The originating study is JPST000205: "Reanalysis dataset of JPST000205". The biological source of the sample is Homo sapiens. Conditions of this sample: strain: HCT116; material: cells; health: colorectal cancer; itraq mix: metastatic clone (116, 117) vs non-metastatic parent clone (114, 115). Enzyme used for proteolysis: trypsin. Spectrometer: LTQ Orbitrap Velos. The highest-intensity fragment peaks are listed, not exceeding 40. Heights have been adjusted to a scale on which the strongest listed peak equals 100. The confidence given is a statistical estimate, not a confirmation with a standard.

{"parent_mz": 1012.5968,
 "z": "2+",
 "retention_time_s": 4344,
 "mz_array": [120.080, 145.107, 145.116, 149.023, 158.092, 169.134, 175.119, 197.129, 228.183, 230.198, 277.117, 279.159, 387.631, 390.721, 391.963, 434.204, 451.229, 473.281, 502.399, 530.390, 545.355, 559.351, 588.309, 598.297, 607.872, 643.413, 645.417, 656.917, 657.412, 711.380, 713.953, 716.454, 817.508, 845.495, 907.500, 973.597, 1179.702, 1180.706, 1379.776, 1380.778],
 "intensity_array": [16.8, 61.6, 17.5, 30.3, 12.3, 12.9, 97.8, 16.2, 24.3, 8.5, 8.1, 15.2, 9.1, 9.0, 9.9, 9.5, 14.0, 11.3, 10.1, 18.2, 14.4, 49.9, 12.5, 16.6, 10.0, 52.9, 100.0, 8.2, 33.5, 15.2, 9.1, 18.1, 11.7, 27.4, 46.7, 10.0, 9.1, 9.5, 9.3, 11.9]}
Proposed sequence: [iTRAQ4plex]-LK[iTRAQ4plex]DAEK[iTRAQ4plex]PVLFFER (very strong)
Modified residues: an iTRAQ 4-plex tag on the N-terminus, an iTRAQ 4-plex tag on K2 and an iTRAQ 4-plex tag on K6; Mass error: -2.0 ppm; Intensity explained: 77%; Bond coverage: 10 of 12; Organism: Homo sapiens; Order not shown by the fragments: L1-K2, F11-E12
Fragment annotation: {"Imm-F": 120.080, "whole tag": 145.107, "y1-NH3": 158.092, "internal PV-CO": 169.134, "y1": 175.119, "internal PV": 197.129, "a1": 230.198, "internal FE": 277.117, "y3-NH3": 434.204, "y3": 451.229, "internal AEK[iTRAQ4plex]": 473.281, "a2": 502.399, "b2": 530.390, "b6²⁺": 559.351, "internal K[iTRAQ4plex]DAE": 588.309, "y4": 598.297, "b7²⁺": 607.872, "b3": 645.417, "b8²⁺": 657.412, "y5": 711.380, "b9²⁺": 713.953, "b4": 716.454, "a5": 817.508, "b5": 845.495, "y7": 907.500, "y8": 1179.702, "y8 13C": 1180.706, "y10": 1379.776, "y10 13C": 1380.778}